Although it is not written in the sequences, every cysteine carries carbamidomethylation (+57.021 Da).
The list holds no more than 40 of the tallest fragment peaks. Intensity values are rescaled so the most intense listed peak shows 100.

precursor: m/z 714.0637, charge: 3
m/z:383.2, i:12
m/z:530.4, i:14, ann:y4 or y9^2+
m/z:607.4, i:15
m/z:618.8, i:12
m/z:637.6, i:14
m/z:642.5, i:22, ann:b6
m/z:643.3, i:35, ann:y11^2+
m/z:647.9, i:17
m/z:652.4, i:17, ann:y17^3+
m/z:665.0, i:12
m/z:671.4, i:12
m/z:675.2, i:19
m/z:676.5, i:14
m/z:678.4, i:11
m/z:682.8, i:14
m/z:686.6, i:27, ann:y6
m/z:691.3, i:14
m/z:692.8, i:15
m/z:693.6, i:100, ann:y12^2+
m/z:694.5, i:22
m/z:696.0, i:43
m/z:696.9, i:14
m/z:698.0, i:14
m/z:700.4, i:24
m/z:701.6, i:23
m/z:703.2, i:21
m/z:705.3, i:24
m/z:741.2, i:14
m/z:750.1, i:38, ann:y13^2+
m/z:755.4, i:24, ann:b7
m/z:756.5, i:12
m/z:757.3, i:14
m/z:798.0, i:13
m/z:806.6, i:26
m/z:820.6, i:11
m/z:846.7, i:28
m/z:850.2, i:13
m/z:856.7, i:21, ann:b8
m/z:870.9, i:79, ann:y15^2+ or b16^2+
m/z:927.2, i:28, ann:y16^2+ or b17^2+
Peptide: DATLQIITPKDEEGVEIIR
Probability correct: 99%
PTMs: none | Precursor mass error: +12.6 ppm | Explained intensity: 45% | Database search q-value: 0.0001 | Residues the ladder does not order: D1-A2, T3-I6, P9-E13, G14-R19

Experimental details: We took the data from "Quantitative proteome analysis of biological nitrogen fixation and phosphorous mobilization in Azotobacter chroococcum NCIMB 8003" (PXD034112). Sample details: organism: Azotobacter chroococcum; strain: NCIMB 8003; material: cells. Proteolysis was carried out with trypsin. Precursors were fragmented using CID; instrument: Orbitrap Fusion. Expect fragment mass errors of up to 0.5 m/z.